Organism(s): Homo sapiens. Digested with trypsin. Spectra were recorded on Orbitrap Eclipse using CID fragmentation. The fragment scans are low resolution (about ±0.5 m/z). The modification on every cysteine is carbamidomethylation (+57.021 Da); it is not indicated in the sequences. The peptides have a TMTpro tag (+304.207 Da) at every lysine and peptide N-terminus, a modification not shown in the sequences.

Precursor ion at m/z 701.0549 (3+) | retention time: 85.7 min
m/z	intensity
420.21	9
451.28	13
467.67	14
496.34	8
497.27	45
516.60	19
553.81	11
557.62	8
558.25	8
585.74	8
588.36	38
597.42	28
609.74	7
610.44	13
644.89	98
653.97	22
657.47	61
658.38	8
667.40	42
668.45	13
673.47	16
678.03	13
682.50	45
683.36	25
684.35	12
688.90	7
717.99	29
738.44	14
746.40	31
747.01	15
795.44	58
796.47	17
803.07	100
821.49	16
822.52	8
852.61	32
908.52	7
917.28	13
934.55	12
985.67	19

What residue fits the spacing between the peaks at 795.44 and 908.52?
The peaks are 113.08 apart, matching leucine or isoleucine (L/I) with residue mass 113.08.

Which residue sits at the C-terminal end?
That is leucine or isoleucine (L/I).

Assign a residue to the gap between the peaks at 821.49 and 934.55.
Peak-to-peak difference 113.06; matches leucine or isoleucine (L/I), residue mass 113.08.

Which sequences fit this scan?
TTTNVLGDSLGAGIVEHL, 99%

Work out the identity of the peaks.
497.27 (y4), 588.36 (b9-H2O++), 597.42 (b9++), 610.44 (y5), 644.89 (b10-H2O++), 653.97 (b10++), 667.40 (y6), 668.45 (y6 isotope), 673.47 (b11-H2O++), 682.50 (b11++), 717.99 (b12++), 738.44 (y7), 746.40 (b13++), 795.44 (y8), 796.47 (y8 isotope), 803.07 (b14++), 821.49 (b5), 822.52 (b5 isotope), 852.61 (b15++), 908.52 (y9), 917.28 (b16++), 934.55 (b6), 985.67 (b17++)